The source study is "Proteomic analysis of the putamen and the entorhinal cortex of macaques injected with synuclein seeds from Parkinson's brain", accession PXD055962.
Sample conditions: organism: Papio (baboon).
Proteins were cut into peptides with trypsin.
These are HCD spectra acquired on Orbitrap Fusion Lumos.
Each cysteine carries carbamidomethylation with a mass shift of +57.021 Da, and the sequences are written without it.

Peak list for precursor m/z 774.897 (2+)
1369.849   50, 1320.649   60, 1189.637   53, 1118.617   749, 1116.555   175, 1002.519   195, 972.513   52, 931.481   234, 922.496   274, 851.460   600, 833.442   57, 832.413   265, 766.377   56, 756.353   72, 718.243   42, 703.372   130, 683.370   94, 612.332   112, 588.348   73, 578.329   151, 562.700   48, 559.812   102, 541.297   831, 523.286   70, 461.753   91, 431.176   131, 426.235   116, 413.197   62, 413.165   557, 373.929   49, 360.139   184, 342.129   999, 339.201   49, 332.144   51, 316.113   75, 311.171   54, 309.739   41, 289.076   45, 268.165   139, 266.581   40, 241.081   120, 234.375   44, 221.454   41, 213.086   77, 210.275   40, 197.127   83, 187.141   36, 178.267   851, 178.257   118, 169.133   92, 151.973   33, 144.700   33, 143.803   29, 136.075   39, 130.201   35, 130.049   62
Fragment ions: b3-H2O (342.129), y5 (541.297), y12 (1118.617), y9 (851.460), b4-H2O (413.165), y10 (922.496), b3 (360.139), internal APV (268.165), b4 (431.176), b2-H2O (241.081), y9++ (426.235), y6 (612.332), y12++ (559.812), y7 (683.370), internal PV-CO (169.133), y10++ (461.753), internal PV (197.127), y5-H2O (523.286), b1 (130.049), y9-H2O (833.442), prec-NH3++ (766.377), internal APAA (311.171), a3 (332.144), internal APVA (339.201)
Sequences that fit:
* (+42.01)-SETAPVAPAAAPPAEK (very high, 99%)
Modified residues: acetylation on the N-terminus
Calculated mass: 1547.7831 Da
Share of listed intensity explained: 63%
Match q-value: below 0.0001
Protein: H1.2 linker histone, cluster member (H1-2, A0A8I5N6N5)
Location: 2-17
Measured neutral mass: 1547.779 Da
Order taken from the database: E2-T3, P5-V6, P8-A9, P12-K16